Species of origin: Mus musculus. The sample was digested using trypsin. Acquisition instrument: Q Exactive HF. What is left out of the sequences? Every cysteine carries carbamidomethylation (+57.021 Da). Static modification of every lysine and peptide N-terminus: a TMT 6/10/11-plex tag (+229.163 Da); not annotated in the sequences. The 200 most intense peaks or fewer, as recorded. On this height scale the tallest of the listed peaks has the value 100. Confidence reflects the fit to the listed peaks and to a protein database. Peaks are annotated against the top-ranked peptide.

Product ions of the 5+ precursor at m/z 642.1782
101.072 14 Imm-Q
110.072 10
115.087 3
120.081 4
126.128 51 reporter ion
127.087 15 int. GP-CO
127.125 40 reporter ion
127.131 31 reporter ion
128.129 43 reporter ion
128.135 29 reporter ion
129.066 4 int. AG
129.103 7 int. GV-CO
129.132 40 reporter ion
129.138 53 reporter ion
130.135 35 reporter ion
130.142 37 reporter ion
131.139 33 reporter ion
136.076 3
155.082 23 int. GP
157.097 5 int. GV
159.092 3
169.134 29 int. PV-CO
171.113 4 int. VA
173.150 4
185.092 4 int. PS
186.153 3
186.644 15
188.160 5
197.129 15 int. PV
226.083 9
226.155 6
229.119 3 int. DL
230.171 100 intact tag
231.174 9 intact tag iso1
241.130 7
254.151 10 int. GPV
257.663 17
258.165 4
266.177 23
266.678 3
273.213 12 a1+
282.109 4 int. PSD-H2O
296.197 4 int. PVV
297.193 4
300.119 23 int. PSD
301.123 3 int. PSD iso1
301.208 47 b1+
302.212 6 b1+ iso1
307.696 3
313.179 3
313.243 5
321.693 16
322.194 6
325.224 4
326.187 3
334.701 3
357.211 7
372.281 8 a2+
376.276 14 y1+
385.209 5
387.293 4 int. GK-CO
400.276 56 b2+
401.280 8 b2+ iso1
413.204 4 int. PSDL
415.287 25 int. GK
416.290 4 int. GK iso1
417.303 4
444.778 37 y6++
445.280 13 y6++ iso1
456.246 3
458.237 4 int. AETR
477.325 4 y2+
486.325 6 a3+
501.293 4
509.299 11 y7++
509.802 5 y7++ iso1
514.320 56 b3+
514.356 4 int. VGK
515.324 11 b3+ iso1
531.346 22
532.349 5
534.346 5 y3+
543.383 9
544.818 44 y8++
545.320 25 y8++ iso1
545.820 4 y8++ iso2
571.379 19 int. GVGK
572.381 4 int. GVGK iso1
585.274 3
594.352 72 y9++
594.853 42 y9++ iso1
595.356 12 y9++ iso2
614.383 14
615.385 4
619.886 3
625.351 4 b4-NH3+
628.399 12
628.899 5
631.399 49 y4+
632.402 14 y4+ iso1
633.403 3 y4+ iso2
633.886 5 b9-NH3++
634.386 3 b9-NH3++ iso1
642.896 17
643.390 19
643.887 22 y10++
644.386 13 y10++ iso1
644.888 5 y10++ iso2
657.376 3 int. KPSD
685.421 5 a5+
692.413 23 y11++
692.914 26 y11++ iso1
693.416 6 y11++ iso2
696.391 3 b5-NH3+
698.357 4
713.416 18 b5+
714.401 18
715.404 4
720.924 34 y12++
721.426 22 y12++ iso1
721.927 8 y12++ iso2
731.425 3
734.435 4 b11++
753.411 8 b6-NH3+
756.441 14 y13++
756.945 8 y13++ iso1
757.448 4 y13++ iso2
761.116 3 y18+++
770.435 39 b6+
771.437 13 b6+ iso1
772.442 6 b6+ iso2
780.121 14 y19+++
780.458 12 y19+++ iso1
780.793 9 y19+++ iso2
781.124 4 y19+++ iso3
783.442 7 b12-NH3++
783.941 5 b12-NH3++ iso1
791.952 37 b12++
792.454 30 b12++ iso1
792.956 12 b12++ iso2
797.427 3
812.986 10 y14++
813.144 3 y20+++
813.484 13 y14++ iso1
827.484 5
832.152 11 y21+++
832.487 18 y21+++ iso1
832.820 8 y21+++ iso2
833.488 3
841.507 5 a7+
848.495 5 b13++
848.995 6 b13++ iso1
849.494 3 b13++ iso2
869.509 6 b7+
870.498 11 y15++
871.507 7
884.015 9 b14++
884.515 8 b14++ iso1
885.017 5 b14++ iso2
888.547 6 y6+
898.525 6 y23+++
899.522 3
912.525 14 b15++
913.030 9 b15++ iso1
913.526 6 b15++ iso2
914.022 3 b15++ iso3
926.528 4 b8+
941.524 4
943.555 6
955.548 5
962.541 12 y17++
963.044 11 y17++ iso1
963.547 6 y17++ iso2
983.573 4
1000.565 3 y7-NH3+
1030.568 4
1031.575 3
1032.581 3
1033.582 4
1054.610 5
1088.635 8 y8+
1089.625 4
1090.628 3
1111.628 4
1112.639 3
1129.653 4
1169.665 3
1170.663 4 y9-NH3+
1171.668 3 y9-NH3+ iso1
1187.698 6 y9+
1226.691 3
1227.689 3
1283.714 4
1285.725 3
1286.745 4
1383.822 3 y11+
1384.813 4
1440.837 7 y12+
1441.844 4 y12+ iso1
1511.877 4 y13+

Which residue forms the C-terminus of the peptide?
It is lysine (K).

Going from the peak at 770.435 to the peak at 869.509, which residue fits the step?
Taking the difference yields 99.074, in agreement with valine (V), residue mass 99.068.

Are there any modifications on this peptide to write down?
No, there is none to report.

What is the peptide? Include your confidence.
1) AVNQAGVGKPSDLAGPVVAETRPGTK: 99%

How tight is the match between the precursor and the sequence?
That is an error of +4.8 ppm, since the calculated m/z is 642.1751.

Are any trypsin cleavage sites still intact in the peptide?
The peptide contains none.

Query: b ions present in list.
b1, b2, b3, b5, b6, b7, b8, b11, b12, b13, b14 and b15.

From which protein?
Myomesin-1 (Myom1, Q62234), residues 1099 to 1124.